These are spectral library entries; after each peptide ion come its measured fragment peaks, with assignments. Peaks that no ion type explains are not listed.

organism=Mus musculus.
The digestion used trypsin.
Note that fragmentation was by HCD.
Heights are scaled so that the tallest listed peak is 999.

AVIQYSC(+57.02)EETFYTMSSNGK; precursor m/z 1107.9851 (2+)
101.071=172 imm Q
129.102=67 y(1)-H2O
133.043=57 imm C(cam)
136.076=67 imm Y
143.118=359 a(2)
147.113=58 y(1)
171.113=650 b(2)
186.124=33 y(2)-H2O
204.134=133 y(2)
242.150=999 int IQ
248.070=40 int SC(+57.02)
264.135=170 int QY-CO
284.197=355 b(3)
290.081=39 int C(+57.02)E
292.129=128 int QY
301.151=48 y(3)-NH3
318.178=186 y(3)
341.219=80 int VIQ
361.151=58 int QYS-H2O
377.114=44 int SC(+57.02)E
379.162=70 int QYS
384.261=45 a(4)
388.184=63 y(4)-NH3
405.211=326 y(4)
412.187=32 int TFY
412.256=227 b(4)
419.124=61 int C(+57.02)EE
474.233=55 y(5)-H2O
475.216=67 y(5)-NH3
492.242=650 y(5)
506.155=37 int SC(+57.02)EE
540.176=34 int YSC(+57.02)E
547.325=66 a(5)
558.291=37 b(5)-NH3
575.319=151 b(5)
606.255=66 y(6)-NH3
623.282=435 y(6)
662.352=43 b(6)
706.318=44 y(7)-H2O
707.303=56 y(7)-NH3
724.330=732 y(7)
869.380=46 y(8)-H2O
870.369=73 y(8)-NH3
887.394=628 y(8)
957.388=119 y(16)-H2O++
1034.462=405 y(9)
1135.510=409 y(10)
1163.510=32 b(10)-H2O
1181.516=30 b(10)
1246.544=65 y(11)-H2O
1264.554=326 y(11)
1375.584=63 y(12)-H2O
1393.597=223 y(12)
1535.611=45 y(13)-H2O
1536.603=47 y(13)-NH3
1553.627=291 y(13)
1622.649=103 y(14)-H2O
1640.659=693 y(14)
1785.709=67 y(15)-H2O
1803.724=449 y(15)
1914.762=86 y(16)-NH3
1931.776=78 y(16)
Confidence in the match: 99%

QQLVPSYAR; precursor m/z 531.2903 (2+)
101.071=66 a(1)
136.075=41 imm Y
158.092=12 y(1)-NH3
175.119=94 y(1)
185.092=15 int PS
229.129=21 a(2)
239.113=163 b(2)-H2O
240.098=209 b(2)-NH3
246.156=14 y(2)
257.124=81 b(2)
297.155=77 y(5)++
330.145=10 int PSY-H2O
348.155=24 int PSY
352.198=103 b(3)-H2O
353.182=225 b(3)-NH3
370.208=51 b(3)
392.192=14 y(3)-NH3
409.219=18 y(3)
419.192=19 int PSYA
451.266=60 b(4)-H2O
496.251=49 y(4)
522.285=267 precursor-H2O++
575.293=28 y(5)-H2O
576.276=62 y(5)-NH3
593.303=999 y(5)
692.372=192 y(6)
805.456=334 y(7)
916.487=16 y(8)-NH3
933.513=26 y(8)
Confidence in the match: 99%

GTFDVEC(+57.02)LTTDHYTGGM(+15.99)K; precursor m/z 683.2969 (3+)
102.055=193 imm E
110.071=313 imm H
120.081=999 imm F
129.102=699 y(1)-H2O
130.086=145 y(1)-NH3
131.082=210 a(2)
133.043=61 imm C(cam)
141.066=42 b(2)-H2O
147.113=230 y(1)
159.077=215 b(2)
288.135=123 b(3)-H2O
344.145=40 int DVE
362.171=40 int FDV
364.150=38 int TFD
389.149=43 int VEC(+57.02)
403.162=61 b(4)-H2O
408.192=64 y(4)
421.173=70 b(4)
445.242=42 y(5)-CH4SO
502.232=44 b(5)-H2O
509.239=78 y(5)
563.747=50 y(10)++
608.304=55 y(6)-CH4SO
620.286=40 y(11)++
668.304=108 y(12)-CH4SO++
672.302=50 y(6)
700.304=126 y(12)++
732.826=91 y(13)-CH4SO++
745.363=57 y(7)-CH4SO
755.819=71 y(13)-H2O++
764.825=134 y(13)++
782.360=58 y(14)-CH4SO++
809.362=89 y(7)
814.359=72 y(14)++
839.871=81 y(15)-CH4SO++
860.389=38 y(8)-CH4SO
871.872=77 y(15)++
872.373=90 y(15)++ isotope
924.390=56 y(8)
961.438=78 y(9)-CH4SO
1025.435=93 y(9)
1062.482=131 y(10)-CH4SO
1126.483=140 y(10)
1175.568=46 y(11)-CH4SO
1239.570=70 y(11)
1335.601=37 y(12)-CH4SO
1399.599=41 y(12)
Confidence in the match: 99%